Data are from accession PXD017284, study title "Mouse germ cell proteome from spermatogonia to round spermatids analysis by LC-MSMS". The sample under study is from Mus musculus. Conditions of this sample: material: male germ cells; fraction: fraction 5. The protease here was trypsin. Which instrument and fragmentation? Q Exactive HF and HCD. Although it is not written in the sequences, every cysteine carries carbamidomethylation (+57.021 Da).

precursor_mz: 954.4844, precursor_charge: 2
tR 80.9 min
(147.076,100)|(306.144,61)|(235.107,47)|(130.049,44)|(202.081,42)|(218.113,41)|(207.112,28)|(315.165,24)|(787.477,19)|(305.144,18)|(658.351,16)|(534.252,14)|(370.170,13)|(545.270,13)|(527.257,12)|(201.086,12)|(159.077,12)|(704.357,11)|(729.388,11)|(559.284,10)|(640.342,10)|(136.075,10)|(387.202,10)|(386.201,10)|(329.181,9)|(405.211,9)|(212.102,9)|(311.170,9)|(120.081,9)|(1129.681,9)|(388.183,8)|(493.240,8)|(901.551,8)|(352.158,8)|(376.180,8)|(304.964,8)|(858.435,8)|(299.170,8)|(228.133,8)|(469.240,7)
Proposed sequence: SFAVGTLAESIQGLGTASAQ (probable)
Modifications: none
Error: -4.9 ppm
Source protein: Importin-4 (Ipo4, Q8VI75)
Protein positions: 877-896
Matched peaks: y1 (147.08); y2 (218.11); y3 (305.14); y4 (376.18); y6 (534.25); y8 (704.36); b2 (235.11); b3 (306.14); b4 (405.21); y1-NH3 (130.05); y2-NH3 (201.09); b4-H2O (387.20); b6-H2O (545.27); b7-H2O (658.35); b8-H2O (729.39); b9-H2O (858.44); a2 (207.11); int GT (159.08); int AVG (228.13); int IQG (299.17); int SIQ-H2O (311.17); int SIQ (329.18); int SIQG (386.20); immonium F (120.08)